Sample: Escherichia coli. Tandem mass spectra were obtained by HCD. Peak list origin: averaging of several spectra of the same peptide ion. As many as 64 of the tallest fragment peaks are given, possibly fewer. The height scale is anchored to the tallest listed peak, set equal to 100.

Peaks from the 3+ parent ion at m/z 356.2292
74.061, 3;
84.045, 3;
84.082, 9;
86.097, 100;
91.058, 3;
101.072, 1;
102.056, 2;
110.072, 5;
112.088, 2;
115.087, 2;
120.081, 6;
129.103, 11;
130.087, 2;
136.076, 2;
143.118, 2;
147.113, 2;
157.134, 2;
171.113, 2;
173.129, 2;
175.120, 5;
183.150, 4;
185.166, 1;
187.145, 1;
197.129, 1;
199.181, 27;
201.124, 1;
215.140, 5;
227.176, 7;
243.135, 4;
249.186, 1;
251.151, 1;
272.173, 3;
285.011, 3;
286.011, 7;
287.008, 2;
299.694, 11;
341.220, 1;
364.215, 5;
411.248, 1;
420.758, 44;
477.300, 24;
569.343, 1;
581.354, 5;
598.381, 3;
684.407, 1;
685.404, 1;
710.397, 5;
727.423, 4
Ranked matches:
* IIIEGIRPR: secure
Share of listed intensity explained: 78%
Bond coverage: 6 of 8
Taxon: Escherichia coli
Fragment assignments:
| m/z | ion |
|---|---|
| 86.097 | immonium L/I |
| 420.758 | y7²⁺ |
| 199.181 | a2 |
| 477.300 | y8²⁺ |
| 299.694 | y5²⁺ |
| 227.176 | b2 |
| 710.397 | y6-NH3 |
| 364.215 | y6²⁺ |
| 215.140 | internal IE-CO |
| 581.354 | y5-NH3 |
| 175.120 | y1 |
| 727.423 | y6 |
| 243.135 | internal IE |
| 272.173 | y2 |
| 598.381 | y5 |
| 84.045 | immonium E-H2O |
| 112.088 | immonium R-NH3 |
| 143.118 | internal GI-CO |
| 102.056 | immonium E |
| 171.113 | internal GI |
| 411.248 | y3-NH3 |